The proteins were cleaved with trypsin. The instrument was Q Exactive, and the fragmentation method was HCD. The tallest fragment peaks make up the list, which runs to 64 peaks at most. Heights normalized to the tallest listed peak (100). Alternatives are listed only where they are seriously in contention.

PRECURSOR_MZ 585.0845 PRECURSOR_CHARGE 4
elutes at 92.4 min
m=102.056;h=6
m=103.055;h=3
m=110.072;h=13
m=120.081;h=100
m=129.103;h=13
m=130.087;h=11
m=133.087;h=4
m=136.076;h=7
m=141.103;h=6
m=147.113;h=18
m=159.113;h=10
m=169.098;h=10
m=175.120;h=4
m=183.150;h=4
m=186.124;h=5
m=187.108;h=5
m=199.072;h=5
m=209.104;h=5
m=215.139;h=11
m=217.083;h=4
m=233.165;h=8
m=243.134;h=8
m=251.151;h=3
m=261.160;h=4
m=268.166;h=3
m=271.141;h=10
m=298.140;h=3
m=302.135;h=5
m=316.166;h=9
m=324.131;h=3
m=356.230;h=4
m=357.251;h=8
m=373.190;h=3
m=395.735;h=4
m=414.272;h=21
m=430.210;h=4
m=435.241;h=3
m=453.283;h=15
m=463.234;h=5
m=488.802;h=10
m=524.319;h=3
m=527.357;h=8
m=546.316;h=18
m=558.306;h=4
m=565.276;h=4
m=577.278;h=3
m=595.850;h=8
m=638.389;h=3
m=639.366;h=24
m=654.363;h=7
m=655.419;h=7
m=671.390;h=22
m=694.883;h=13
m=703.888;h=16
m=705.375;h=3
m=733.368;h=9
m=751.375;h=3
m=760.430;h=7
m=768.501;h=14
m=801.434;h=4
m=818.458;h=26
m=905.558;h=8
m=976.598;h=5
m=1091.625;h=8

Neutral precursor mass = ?
The value is 2336.309 Da, the product of (m/z − 1.00728) and 4.

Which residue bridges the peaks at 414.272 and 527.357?
Between the peaks lies a gap of 113.085, matching leucine or isoleucine (L/I), for which the residue mass is 113.084.

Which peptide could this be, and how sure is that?
LK[GG]PAFFLESVDAHLQIGPLK
Confidence: 90%
Alternative assignments: none

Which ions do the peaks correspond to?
[(102.056, "immonium E"), (110.072, "immonium H"), (120.081, "immonium F"), (129.103, "y(1)-18"), (130.087, "y(1)-17"), (141.103, "internal-PA-28"), (147.113, "y(1)"), (159.113, "internal-SV-28"), (169.098, "internal-PA"), (187.108, "internal-SV"), (199.072, "internal-ES-18"), (209.104, "internal-AH"), (215.139, "internal-LE-28"), (217.083, "internal-ES"), (233.165, "internal-FL-28"), (243.134, "internal-LE"), (251.151, "internal-HL"), (261.160, "internal-FL"), (268.166, "internal-IGP"), (302.135, "internal-SVD"), (316.166, "internal-PAF"), (324.131, "internal-DAH"), (356.230, "b(2)"), (357.251, "y(3)"), (414.272, "y(4)"), (453.283, "b(3)"), (463.234, "internal-PAFF"), (488.802, "y(9)(2+)"), (524.319, "b(4)"), (527.357, "y(5)"), (546.316, "y(10)(2+)"), (558.306, "internal-K[GG]PAF"), (595.850, "y(11)(2+)"), (638.389, "y(6)-17"), (639.366, "y(12)(2+)"), (654.363, "b(5)-17"), (655.419, "y(6)"), (671.390, "b(5)"), (694.883, "y(13)-18(2+)"), (703.888, "y(13)(2+)"), (760.430, "y(14)(2+)"), (768.501, "y(7)"), (801.434, "b(6)-17"), (818.458, "b(6)"), (905.558, "y(8)"), (976.598, "y(9)"), (1091.625, "y(10)")]